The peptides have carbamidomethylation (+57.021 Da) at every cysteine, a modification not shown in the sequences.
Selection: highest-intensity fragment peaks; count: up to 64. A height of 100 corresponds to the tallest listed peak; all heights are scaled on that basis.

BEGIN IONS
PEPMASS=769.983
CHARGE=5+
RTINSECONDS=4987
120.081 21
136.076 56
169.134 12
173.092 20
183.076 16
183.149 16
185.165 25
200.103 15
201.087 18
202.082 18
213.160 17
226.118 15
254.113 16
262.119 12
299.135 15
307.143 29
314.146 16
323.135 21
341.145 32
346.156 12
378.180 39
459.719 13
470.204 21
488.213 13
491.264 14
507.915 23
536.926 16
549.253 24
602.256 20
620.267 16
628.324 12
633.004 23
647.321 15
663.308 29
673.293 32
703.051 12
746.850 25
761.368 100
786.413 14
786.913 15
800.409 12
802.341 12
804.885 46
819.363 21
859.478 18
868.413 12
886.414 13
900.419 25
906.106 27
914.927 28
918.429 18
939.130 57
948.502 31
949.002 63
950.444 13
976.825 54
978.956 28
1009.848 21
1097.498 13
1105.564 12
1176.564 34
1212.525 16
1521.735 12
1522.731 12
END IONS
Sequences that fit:
- EAASFNAQVIVLNHPGQIGAGYSPVLDCHTAHIACK, probability 99%
Formula: C168H261N49O51S2 | Calculated monoisotopic mass: 3844.8777 Da | Share of listed intensity explained: 75% | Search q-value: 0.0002 | Measured neutral mass: 3844.879 Da
Annotated peaks: 307.143 [y2], 378.180 [y3], 491.264 [y4], 628.324 [y5], 800.409 [y7], 1097.498 [y9], 549.253 [y9(2+)], 1212.525 [y10], 663.308 [y11(2+)], 1521.735 [y13], 761.368 [y13(2+)], 507.915 [y13(3+)], 804.885 [y14(2+)], 536.926 [y14(3+)], 886.414 [y15(2+)], 914.927 [y16(2+)], 950.444 [y17(2+)], 978.956 [y18(2+)], 1176.564 [y22(2+)], 868.413 [y24(3+)], 906.106 [y25(3+)], 939.130 [y26(3+)], 976.825 [y27(3+)], 1009.848 [y28(3+)], 201.087 [b2], 620.267 [b6], 819.363 [b8], 918.429 [b9], 183.076 [b2-H2O], 254.113 [b3-H2O], 341.145 [b4-H2O], 488.213 [b5-H2O], 602.256 [b6-H2O], 673.293 [b7-H2O], 802.341 [b8-NH3], 900.419 [b9-H2O], 173.092 [a2], 185.165 [internal VI-CO], 200.103 [internal AQ], 213.160 [internal VI], 262.119 [internal FN], 314.146 [internal NAQ], 120.081 [imm(F)], 136.076 [imm(Y)], 1522.731 [y13 isotope]

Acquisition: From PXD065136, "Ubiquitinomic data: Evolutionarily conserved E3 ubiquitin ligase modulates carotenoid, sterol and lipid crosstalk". Organism of origin: Phaffia rhodozyma. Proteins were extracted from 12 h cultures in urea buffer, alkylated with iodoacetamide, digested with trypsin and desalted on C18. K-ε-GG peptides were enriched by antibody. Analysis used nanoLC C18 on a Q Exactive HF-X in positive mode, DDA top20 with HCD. Conditions of this sample: strain: CBS 6938; genotype: wild type; material: cells; time: 12 h culture; extract: K-ε-GG ubiquitin remnant peptide enrichment. The proteins had been digested by trypsin. The measurements used Q Exactive HF-X as the mass spectrometer and HCD for fragmentation.